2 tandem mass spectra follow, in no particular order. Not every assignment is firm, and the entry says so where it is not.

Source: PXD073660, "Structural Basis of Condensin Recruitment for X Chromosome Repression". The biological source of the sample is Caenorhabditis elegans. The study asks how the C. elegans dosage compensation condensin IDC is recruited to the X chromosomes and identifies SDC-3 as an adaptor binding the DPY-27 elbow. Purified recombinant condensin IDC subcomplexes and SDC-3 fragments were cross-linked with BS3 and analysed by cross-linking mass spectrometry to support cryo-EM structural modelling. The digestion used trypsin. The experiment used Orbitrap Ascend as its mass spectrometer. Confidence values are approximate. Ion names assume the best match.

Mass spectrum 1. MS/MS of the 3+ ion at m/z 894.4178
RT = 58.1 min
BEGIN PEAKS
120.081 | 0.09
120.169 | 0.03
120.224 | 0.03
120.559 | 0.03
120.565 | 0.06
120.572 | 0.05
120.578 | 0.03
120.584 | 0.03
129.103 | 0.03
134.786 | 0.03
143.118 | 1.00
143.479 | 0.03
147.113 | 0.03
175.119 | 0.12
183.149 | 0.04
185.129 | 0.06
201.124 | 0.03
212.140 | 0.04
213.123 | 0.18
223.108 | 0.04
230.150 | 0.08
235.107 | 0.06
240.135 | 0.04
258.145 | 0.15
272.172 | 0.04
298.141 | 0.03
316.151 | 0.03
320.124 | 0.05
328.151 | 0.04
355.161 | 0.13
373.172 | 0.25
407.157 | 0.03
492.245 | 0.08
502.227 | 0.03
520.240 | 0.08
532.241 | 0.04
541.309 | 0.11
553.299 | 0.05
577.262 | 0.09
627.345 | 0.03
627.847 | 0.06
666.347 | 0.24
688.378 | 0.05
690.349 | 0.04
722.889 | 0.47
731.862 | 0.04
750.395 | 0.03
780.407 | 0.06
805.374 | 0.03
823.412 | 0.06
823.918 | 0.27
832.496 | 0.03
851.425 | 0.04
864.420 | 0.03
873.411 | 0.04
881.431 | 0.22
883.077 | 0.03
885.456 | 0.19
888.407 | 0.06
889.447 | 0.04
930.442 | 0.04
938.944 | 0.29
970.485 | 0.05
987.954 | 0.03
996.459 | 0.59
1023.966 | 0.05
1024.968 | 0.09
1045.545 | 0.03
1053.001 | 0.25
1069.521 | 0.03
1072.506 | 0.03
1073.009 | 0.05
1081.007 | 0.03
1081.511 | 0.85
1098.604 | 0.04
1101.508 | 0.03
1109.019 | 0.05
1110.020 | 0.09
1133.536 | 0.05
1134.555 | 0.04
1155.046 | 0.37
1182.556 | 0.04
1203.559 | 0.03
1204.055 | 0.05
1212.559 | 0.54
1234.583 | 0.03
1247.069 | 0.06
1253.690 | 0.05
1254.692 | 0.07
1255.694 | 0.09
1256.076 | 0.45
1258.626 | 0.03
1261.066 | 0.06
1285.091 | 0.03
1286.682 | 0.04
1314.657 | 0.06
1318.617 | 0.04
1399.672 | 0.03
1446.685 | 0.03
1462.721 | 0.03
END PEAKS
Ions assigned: 175.119: y1+ +R, 541.309: y5+, 688.378: y6+ +F, 553.299: y9++ +FNR, 666.347: y11++ +PE, 722.889: y12++ +L, 780.407: y13++ +D, 823.918: y14++ +S, 881.431: y15++ +D, 938.944: y16++ +D, 996.459: y17++ +D, 1053.001: y18++ +L, 1081.511: y19++ +G, 1155.046: y20++ +F, 1212.559: y21++ +D, 1256.076: y22++ +S, 258.145: b2+ +[Carbamidomethyl]-LS, 373.172: b3+ +D, 520.240: b4+ +F, 577.262: b5+ +G, 690.349: b6+ +L, 805.374: b7+ +D, 1203.559: b21++, 1314.657: y11-NH3+, 987.954: y17-NH3++, 1072.506: y19-H2O++, 1204.055: y21-NH3++, 1247.069: y22-H2O++, 240.135: b2-H2O+, 355.161: b3-H2O+, 502.227: b4-H2O+, 143.118: a1+, 230.150: a2+, 492.245: a4+, 298.141: internal SDL-H2O, 316.151: internal SDL, 320.124: internal DFG, 407.157: internal SDFG, 120.081: imm F, 1073.009: y19-H2O++ isotope
Potential peptides:
#1 [Carbamidomethyl]-LSDFGLDDDSDLPEFNRFPPATR - 0.80
#2 anything else - 0.20

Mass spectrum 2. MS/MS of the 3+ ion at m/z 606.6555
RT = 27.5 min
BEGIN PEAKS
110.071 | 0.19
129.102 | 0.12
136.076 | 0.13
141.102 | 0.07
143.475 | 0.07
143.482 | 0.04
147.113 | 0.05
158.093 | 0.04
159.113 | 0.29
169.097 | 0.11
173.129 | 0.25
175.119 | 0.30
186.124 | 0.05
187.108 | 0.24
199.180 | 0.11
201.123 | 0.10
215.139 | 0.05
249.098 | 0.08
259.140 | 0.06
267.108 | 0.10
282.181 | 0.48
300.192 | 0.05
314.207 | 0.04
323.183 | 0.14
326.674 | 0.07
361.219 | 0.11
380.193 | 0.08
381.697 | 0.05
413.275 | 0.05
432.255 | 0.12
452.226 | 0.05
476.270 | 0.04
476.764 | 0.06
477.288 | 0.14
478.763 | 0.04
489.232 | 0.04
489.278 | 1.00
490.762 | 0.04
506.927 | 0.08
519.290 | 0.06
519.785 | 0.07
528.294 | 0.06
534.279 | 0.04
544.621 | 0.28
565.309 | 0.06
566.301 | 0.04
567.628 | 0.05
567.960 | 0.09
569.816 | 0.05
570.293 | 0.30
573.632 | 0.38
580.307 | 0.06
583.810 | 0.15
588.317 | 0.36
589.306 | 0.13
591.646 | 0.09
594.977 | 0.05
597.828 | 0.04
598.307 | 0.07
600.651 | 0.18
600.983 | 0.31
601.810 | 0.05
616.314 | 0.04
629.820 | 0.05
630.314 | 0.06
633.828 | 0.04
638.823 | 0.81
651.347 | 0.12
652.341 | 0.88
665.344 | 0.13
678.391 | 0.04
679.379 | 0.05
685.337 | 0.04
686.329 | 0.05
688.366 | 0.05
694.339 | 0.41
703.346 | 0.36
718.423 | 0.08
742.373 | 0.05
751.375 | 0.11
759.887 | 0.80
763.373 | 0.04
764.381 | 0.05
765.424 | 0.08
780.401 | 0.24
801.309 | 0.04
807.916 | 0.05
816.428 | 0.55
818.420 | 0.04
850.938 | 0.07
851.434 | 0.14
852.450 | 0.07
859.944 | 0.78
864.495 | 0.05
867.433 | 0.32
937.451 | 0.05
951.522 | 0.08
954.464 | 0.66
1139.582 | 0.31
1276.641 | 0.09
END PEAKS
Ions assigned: 175.119: y1+ +R, 361.219: y3+ +SV, 432.255: y4+ +A, 489.278: y5+ +G, 652.341: y6+ +Y, 326.674: y6++, 780.401: y7+ +Q, 867.433: y8+ +S, 954.464: y9+ +S, 1139.582: y10+ +K[Carbamidomethyl], 570.293: y10++, 1276.641: y11+ +H, 638.823: y11++, 703.346: y12++ +E, 759.887: y13++ +L, 506.927: y13+++, 816.428: y14++ +L, 544.621: y14+++, 859.944: y15++ +S, 573.632: y15+++, 187.108: b2+ +VS, 300.192: b3+ +L, 413.275: b4+ +L, 679.379: b6+ +EH, 864.495: b7+ +K[Carbamidomethyl], 951.522: b8+ +S, 476.270: b8++, 519.785: b9++ +S, 583.810: b10++ +Q, 665.344: b11++ +Y, 158.093: y1-NH3+, 763.373: y7-NH3+, 381.697: y7-H2O++, 629.820: y11-H2O++, 630.314: y11-NH3++, 694.339: y12-H2O++, 751.375: y13-NH3++, 807.916: y14-NH3++, 850.938: y15-H2O++, 851.434: y15-NH3++, 169.097: b2-H2O+, 282.181: b3-H2O+, 685.337: b12-NH3++, 764.381: b14-NH3++, 159.113: a2+, 600.651: parent-H2O+++, 600.983: parent-NH3+++, 173.129: internal SL-CO, 201.123: internal SL, 249.098: internal EH-H2O, 267.108: internal EH, 314.207: internal SLL, 323.183: internal HK[Carbamidomethyl], 380.193: internal LEH, 452.226: internal EHK[Carbamidomethyl], 565.309: internal LEHK[Carbamidomethyl], 110.071: imm H, 136.076: imm Y
Potential peptides:
#1 VSLLEHK[Carbamidomethyl]SSQYGASVR - 0.90
Bond coverage: 14 of 15
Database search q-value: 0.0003
Residues whose order the peaks leave open: S14-V15